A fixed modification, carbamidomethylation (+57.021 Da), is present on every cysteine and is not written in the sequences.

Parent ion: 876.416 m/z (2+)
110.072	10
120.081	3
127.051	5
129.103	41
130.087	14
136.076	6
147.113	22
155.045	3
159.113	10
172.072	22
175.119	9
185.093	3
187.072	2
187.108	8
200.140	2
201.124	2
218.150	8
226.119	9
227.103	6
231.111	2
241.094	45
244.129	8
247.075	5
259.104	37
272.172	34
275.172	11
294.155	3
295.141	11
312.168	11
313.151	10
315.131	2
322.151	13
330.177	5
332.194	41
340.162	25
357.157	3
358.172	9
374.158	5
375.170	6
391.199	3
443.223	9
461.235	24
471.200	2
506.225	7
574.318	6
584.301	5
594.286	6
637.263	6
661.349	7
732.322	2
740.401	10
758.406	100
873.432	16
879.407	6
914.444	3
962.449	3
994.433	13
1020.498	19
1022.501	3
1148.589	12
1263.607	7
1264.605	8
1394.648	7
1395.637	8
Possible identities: {"GNSVMDKFDPSIEGGAK": 0.99}
PTMs: none; Elemental formula: C74H118N20O27S; Theoretical neutral mass: 1750.8196 Da; Cleavages seen: 15 of 16; Protein: Small ribosomal subunit protein bS1m (mrp51, A7UWX2); Protein positions: 366-382; Species: Neurospora crassa
Assigned peaks:
147.113 y1
218.150 y2
275.172 y3
332.194 y4
461.235 y5
574.318 y6
661.349 y7
758.406 y8
873.432 y9
1020.498 y10
1148.589 y11
1263.607 y12
1394.648 y13
172.072 b2
259.104 b3
358.172 b4
879.407 b8
994.433 b9
129.103 y1-H2O
130.087 y1-NH3
200.140 y2-H2O
201.124 y2-NH3
443.223 y5-H2O
740.401 y8-H2O
155.045 b2-NH3
241.094 b3-H2O
340.162 b4-H2O
471.200 b5-H2O
231.111 a3
330.177 a4
159.113 int(SV-CO)
185.093 int(PS)
187.072 int(EG)
187.108 int(SV)
244.129 int(DK)
247.075 int(MD)
315.131 int(EGGA)
375.170 int(MDK)
391.199 int(DKF)
506.225 int(DKFD)
120.081 imm(F)
1264.605 y12 isotope

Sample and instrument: The sample was sourced from Neurospora crassa. Recorded for this sample: strain: FGSC 2489; genotype: wild type; medium: Vogel's salts, pre-grown on 2% sucrose; treatment: D-xylose; dose: 2 mM; time: 2 minute. The sample was digested using trypsin. The peptides were measured on Q Exactive.